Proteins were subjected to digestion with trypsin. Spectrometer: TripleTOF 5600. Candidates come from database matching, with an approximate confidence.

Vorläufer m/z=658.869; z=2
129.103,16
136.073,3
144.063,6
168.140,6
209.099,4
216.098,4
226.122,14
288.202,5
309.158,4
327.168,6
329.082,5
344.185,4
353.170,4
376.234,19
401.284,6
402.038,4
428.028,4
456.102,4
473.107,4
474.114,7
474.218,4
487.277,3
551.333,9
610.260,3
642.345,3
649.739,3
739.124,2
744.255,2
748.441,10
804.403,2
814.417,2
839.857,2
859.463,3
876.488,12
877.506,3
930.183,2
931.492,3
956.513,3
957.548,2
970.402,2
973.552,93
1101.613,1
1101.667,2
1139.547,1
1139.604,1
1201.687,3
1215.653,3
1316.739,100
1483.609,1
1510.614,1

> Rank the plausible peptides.
TNKPQFAEIIR
Chance of being right: 99%

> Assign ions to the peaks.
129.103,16 n/a
136.073,3 n/a
144.063,6 n/a
168.140,6 n/a
209.099,4 n/a
216.098,4 b2
226.122,14 n/a
288.202,5 y2
309.158,4 n/a
327.168,6 b3-NH3
329.082,5 n/a
344.185,4 n/a
353.170,4 n/a
376.234,19 n/a
401.284,6 y3
402.038,4 n/a
428.028,4 n/a
456.102,4 n/a
473.107,4 n/a
474.114,7 n/a
474.218,4 n/a
487.277,3 y8^2+
551.333,9 y9^2+
610.260,3 n/a
642.345,3 n/a
649.739,3 n/a
739.124,2 n/a
744.255,2 n/a
748.441,10 y6
804.403,2 n/a
814.417,2 n/a
839.857,2 n/a
859.463,3 y7-NH3
876.488,12 y7
877.506,3 n/a
930.183,2 n/a
931.492,3 n/a
956.513,3 y8-NH3
957.548,2 n/a
970.402,2 n/a
973.552,93 y8
1101.613,1 n/a
1101.667,2 n/a
1139.547,1 n/a
1139.604,1 n/a
1201.687,3 n/a
1215.653,3 n/a
1316.739,100 precursor
1483.609,1 n/a
1510.614,1 n/a

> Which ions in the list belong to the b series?
b2.

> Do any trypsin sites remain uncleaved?
No.

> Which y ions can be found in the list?
y2, y3, y6, y7, y8 and y9.

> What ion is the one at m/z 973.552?
The identity of the m/z 973.552 peak is y8: the last 8 residues (PQFAEIIR), charge 1+.